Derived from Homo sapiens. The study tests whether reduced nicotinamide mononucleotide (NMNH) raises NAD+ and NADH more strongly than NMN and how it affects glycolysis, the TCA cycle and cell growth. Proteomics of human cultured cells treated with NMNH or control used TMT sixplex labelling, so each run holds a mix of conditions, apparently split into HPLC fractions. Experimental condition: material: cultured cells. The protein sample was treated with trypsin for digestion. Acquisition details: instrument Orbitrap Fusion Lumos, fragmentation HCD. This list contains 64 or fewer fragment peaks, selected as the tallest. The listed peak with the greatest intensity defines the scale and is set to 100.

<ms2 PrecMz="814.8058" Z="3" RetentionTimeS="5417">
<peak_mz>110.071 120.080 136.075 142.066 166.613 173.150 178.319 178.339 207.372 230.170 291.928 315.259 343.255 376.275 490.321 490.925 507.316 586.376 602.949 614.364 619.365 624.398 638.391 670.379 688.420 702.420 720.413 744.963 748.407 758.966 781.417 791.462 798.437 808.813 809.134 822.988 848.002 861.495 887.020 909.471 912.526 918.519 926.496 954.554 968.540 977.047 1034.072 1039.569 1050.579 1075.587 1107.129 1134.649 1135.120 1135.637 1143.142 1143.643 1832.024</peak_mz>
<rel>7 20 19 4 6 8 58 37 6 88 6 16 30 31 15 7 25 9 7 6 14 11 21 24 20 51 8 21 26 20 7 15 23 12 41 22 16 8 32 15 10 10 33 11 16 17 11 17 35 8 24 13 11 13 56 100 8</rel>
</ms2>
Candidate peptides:
1. (+229.16)-LFEELGK(+229.16)QIQQYMK(+229.16) (99%)
Elemental formula: C104[13C]12H187N22[15N]3O29S
Calculated mass: 2441.3961 Da
Explained intensity: 61%
Protein: Heat shock 70 kDa protein 4 (HSPA4, P34932)
Location: 698-711
Organism: Homo sapiens
Residues whose order the peaks leave open: none
What each peak is:
120.08,imm(F)
136.08,imm(Y)
230.17,whole tag
315.26,a1
343.26,b1
376.28,y1
490.32,b2
507.32,y2
619.37,b3
638.39,b7^2
670.38,y3
702.42,b8^2
720.41,a4
748.41,b4
758.97,b9^2
781.42,y4-NH3
791.46,y9^2
798.44,y4
809.13,p-NH3^3
822.99,b10^2
848.00,y10^2
861.50,b5
887.02,b11^2
909.47,y5-NH3
912.53,y11^2
918.52,b6
926.50,y5
968.54,b12^2
977.05,y12^2
1034.07,b13^2
1039.57,y6
1050.58,y13^2